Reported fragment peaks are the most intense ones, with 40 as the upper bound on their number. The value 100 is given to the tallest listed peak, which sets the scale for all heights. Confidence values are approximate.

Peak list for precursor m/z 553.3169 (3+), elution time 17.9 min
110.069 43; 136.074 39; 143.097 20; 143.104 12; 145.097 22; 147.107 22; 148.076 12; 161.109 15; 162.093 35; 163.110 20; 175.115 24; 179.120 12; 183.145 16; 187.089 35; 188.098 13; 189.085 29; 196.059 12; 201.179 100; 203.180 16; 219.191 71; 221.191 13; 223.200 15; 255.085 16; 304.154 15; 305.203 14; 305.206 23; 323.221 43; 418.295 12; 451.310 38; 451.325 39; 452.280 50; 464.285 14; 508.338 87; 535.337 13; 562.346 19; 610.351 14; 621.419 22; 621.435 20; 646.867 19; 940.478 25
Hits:
1) [iTRAQ8plex]-FTGTNDPLGK[iTRAQ8plex] (99%)
Mods: an iTRAQ 8-plex tag on the N-terminus and an iTRAQ 8-plex tag on K10; Formula: C60[13C]14H120N18[15N]2O22; Precursor mass error: -0.5 ppm; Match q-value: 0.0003; From protein: NAD(P)-binding domain-containing protein (Ahy_A03g010360, A0A445DLX2); Protein positions: 54-63; Observed mass: 1656.929 Da; Order not fixed by the main ion series: T2-G3, T4-D6
Peak identities:
y1 451.325
y2 508.338
y3 621.419
b1 452.280
b3 610.351
b6 940.478

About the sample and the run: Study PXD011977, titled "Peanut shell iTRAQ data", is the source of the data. Organism(s): Arachis hypogaea. Sample details: run type: fraction series; material: shell; extract: high-pH reversed-phase peptide fraction; itraq channels: mixed treatment conditions. Protease used: trypsin. The measurements were made on TripleTOF 5600.